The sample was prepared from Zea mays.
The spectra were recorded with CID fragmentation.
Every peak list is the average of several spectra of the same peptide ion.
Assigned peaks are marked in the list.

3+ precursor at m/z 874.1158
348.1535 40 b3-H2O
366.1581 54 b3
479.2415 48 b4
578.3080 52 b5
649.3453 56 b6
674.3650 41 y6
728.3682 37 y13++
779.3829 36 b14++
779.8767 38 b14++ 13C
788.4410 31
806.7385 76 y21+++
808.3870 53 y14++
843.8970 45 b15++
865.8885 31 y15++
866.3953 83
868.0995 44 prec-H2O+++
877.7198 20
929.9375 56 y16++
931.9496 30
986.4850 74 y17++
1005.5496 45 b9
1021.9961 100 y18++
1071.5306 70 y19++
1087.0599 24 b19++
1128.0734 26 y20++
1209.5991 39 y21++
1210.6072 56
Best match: TTYIVALKDC[Carbamidomethyl]PGTHEFLLLDEGK [0.99]
Theoretical neutral mass: 2619.3254 Da
Intensity explained: 83%